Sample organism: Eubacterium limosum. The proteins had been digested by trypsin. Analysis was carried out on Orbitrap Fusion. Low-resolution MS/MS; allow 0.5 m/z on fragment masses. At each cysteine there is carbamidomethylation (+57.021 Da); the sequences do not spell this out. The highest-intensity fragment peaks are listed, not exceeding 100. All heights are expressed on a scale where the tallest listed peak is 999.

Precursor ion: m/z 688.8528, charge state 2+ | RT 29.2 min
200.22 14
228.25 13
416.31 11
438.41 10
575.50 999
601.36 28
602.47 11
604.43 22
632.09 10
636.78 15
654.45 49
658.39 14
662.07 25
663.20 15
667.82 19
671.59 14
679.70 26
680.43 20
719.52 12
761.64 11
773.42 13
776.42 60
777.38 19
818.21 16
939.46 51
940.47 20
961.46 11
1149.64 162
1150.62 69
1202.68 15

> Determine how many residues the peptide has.
12 residues long.

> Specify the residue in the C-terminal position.
Arginine (R)

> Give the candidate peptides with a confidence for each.
NLPIYGDGMQIR [99%]

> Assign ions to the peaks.
416.31 is y3+, 604.43 is y5+, 776.42 is y7+, 939.46 is y8+, 1149.64 is y10+, 575.50 is y10++, 601.36 is b5+, 658.39 is b6+, 773.42 is b7+, 961.46 is b9+, 200.22 is a2+, 679.70 is prec-H2O++, 602.47 is b5+ M+1, 777.38 is y7+ M+1, 940.47 is y8+ M+1, 1150.62 is y10+ M+1

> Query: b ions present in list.
b5, b6, b7 and b9.

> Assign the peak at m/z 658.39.
At m/z 658.39: b6+, corresponding to the first 6 residues (NLPIYG), charge 1+.

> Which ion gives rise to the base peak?
Identity of m/z 575.50: y10++ - the last 10 residues (PIYGDGMQIR), charge 2+.